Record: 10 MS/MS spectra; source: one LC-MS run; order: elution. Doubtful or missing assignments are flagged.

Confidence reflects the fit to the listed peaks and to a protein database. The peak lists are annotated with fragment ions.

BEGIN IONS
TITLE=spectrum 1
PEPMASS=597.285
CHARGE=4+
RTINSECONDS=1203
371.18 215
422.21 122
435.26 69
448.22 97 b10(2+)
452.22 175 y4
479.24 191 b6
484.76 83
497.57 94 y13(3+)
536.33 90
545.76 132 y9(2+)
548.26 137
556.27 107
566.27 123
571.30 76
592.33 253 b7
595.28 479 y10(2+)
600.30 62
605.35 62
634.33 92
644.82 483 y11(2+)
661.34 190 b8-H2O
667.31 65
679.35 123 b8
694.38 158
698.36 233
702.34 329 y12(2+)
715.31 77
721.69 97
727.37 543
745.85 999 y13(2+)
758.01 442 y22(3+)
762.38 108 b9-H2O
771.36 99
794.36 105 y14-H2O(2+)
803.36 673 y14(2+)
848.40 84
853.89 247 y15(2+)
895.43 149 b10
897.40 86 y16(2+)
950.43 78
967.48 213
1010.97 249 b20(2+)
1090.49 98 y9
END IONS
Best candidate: IGGHGGLSTDSDVVHRESESMSK at M+1
ID confidence: firm
Alternatives: none close
Mods: none
Intensity explained: 66%
Backbone bonds with an ion: 12 of 22

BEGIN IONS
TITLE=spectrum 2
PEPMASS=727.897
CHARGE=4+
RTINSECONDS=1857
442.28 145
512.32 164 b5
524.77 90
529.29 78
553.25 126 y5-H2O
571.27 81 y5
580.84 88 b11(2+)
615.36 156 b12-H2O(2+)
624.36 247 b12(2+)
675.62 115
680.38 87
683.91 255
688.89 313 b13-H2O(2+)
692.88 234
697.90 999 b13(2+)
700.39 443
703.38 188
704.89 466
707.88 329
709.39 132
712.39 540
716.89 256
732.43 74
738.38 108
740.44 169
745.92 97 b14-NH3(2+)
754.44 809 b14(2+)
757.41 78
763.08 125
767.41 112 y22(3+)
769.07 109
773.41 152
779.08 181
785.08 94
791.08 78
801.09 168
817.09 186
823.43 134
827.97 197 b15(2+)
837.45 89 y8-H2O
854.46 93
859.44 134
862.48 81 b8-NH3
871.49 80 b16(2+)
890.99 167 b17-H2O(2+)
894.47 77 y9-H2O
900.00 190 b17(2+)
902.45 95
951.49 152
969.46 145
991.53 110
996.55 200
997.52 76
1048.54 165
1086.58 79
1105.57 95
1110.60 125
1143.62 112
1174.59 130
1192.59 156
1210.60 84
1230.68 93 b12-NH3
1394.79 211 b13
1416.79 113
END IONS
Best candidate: VGLKNPNRPIASFIFSGPTGVGKSELAK with an aluminium ion in place of three protons (+23.958 Da) (unlocalised)
ID confidence: tentative
Alternatives: none close

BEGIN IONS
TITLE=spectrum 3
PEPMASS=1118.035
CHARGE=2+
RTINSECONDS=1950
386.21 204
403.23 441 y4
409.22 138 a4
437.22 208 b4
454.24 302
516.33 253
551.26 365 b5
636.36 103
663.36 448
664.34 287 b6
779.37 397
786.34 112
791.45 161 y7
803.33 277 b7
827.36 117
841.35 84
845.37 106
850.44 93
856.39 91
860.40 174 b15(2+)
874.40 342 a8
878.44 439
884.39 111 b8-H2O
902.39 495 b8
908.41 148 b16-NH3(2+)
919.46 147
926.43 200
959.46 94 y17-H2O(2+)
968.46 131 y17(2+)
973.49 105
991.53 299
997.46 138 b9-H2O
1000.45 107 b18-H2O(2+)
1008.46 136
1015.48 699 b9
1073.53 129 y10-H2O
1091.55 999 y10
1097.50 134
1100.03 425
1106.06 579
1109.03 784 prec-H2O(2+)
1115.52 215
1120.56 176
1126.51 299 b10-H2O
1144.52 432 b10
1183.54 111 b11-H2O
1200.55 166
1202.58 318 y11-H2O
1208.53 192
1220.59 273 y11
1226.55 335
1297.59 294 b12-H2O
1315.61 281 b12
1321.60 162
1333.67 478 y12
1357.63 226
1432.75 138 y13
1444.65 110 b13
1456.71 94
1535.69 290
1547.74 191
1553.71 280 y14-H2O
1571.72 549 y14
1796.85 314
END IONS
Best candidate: LGEHNIDVLEGNEQFINAAK, carrying an aluminium ion in place of three protons (+23.958 Da) at an undetermined site
ID confidence: good
Alternatives: none close
Protein match: Trypsin (P00761)
Taxon: Sus scrofa

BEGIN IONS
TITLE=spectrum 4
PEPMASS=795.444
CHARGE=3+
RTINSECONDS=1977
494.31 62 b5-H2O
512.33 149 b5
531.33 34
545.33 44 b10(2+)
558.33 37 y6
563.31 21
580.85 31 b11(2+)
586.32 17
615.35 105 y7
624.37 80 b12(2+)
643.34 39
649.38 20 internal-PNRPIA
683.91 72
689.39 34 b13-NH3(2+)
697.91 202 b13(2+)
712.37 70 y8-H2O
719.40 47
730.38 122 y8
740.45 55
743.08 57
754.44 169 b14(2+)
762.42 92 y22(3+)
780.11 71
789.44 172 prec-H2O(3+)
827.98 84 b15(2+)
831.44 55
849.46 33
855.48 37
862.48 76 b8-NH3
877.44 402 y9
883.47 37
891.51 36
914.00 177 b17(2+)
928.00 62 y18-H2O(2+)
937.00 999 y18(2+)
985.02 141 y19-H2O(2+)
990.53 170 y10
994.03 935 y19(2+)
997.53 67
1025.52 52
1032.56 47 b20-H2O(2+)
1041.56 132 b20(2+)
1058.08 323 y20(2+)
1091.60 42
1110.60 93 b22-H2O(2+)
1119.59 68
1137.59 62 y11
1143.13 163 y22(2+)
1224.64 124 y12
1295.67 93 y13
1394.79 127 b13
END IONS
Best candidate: VGLKNPNRPIASFIFS[Formyl]GPTGVGK
ID confidence: good
Alternatives: none close
Mods: formylation on S16
Intensity explained: 87%
Backbone bonds with an ion: 13 of 22

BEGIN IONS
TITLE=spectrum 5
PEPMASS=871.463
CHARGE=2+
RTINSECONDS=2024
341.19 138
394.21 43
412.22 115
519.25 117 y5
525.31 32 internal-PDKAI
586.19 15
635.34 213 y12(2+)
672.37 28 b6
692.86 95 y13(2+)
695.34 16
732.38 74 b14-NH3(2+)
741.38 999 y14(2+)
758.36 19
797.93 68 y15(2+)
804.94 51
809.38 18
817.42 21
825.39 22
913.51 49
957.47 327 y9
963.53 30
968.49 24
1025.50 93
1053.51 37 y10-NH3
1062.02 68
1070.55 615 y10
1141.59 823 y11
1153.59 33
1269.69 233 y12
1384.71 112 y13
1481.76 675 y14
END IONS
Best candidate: FLPDKAIDLID[Dehydrated]EAGSR
ID confidence: tentative
Alternatives: FLPDKAID[Dehydrated]LIDEAGSR, tentative
The site of the modification is ambiguous.

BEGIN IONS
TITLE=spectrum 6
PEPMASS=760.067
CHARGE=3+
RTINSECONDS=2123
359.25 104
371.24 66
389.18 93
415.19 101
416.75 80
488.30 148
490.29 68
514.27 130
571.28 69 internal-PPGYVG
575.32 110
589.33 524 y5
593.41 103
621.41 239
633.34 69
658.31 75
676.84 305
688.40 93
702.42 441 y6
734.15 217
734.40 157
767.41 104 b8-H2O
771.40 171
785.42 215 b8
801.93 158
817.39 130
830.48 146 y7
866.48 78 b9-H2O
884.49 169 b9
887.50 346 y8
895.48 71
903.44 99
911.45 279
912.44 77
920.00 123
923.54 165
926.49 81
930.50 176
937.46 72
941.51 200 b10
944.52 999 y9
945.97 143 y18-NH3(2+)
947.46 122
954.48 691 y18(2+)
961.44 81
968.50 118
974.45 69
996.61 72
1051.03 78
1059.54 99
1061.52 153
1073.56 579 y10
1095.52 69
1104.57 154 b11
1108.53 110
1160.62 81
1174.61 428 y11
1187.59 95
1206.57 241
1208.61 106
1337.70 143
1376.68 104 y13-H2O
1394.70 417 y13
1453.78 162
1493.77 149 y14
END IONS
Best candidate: LIGSPPGYVGYTEGGQLTE[Methyl]AVR
ID confidence: tentative
Alternatives: LIGSPPGYVGYTEGGQLTEAVR[Methyl], speculative
The site of the modification is ambiguous.

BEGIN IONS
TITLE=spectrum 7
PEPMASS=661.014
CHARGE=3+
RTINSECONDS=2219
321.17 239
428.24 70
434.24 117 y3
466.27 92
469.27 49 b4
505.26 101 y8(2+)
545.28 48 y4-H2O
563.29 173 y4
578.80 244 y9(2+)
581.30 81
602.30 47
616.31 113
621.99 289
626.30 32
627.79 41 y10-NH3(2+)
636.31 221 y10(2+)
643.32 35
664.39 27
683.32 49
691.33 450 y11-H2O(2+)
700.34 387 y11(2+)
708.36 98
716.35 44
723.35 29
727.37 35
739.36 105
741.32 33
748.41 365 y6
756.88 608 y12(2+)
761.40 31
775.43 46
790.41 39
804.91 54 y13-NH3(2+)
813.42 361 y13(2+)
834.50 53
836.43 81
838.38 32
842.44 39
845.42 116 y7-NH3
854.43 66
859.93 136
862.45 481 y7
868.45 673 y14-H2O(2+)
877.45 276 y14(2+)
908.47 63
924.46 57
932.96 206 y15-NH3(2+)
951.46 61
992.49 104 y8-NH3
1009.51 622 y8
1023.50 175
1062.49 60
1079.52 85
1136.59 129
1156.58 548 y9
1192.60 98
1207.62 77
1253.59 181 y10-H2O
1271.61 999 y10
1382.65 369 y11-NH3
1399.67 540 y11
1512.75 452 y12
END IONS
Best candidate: VQQLLQDFFNGKELC[Propionamide]K
ID confidence: fair
Alternatives: none close

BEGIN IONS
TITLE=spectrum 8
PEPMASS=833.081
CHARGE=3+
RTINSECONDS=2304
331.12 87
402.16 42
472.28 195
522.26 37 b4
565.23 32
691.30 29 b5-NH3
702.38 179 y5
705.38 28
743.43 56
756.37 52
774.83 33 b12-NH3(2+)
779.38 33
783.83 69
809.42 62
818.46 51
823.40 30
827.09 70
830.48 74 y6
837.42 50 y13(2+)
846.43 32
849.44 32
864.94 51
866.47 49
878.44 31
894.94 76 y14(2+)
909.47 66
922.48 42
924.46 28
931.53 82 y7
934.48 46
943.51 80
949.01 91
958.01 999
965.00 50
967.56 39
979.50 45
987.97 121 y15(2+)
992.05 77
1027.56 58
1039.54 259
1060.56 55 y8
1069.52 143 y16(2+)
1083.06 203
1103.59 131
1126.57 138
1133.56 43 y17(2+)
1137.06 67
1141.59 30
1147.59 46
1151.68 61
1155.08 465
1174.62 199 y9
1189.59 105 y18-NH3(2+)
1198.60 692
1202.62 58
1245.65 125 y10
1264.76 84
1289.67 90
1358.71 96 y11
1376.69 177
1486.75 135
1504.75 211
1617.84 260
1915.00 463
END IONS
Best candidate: TEKYWDWELANETKPLWMR at M+1
ID confidence: good
Alternatives: none close
Mods: none
Intensity explained: 19%
Backbone bonds with an ion: 12 of 18

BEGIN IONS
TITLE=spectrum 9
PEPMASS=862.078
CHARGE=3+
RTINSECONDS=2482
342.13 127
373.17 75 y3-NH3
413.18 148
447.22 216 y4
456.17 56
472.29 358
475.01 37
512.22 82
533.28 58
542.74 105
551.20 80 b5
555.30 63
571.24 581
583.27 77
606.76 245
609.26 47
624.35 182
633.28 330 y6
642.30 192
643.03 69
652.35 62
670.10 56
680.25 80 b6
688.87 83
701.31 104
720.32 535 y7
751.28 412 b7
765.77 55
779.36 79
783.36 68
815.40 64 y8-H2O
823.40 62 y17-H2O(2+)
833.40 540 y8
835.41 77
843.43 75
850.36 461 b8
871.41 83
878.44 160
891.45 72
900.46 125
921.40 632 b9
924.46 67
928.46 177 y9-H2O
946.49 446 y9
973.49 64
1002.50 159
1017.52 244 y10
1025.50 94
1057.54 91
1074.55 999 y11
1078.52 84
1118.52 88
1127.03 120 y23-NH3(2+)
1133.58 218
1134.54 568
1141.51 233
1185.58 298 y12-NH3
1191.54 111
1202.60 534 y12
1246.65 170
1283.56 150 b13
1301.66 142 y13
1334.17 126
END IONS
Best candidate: SINPDEAVAYGAAVQGAILSGEGNEK with an aluminium ion in place of three protons (+23.958 Da) (unlocalised)
ID confidence: good
Alternatives: none close

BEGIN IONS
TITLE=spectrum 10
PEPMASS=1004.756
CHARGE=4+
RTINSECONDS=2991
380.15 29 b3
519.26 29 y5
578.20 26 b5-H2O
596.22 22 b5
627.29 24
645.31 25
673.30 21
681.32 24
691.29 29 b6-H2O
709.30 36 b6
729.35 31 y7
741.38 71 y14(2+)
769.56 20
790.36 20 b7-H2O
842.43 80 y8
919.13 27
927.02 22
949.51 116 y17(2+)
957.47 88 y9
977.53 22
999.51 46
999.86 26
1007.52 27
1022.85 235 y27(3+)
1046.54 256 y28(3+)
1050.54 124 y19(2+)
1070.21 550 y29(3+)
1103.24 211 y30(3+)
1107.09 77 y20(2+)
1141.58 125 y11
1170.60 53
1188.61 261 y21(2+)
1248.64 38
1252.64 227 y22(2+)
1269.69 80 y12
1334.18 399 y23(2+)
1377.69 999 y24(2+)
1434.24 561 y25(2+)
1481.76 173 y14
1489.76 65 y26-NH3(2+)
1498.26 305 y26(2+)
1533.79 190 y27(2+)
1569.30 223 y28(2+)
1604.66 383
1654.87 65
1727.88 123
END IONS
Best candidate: YTDESLVAAAQLSYQYISDRFLPDKAIDLID[Dehydrated]EAGSR
ID confidence: fair
Alternatives: YTDESLVAAAQLSYQYISDRFLPDKAIDLIDE[Dehydrated]AGSR, speculative
The site of the modification is ambiguous.
Protein match: Chaperone protein ClpC1, chloroplastic (CLPC1, Q9FI56)
Taxon: Arabidopsis thaliana

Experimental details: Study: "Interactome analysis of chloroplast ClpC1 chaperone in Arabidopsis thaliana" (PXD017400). The sample analysed here came from Arabidopsis thaliana. Sample conditions: material: rosette leaf, StrepTactin affinity eluate. The digestion used trypsin. Acquisition instrument: Q Exactive.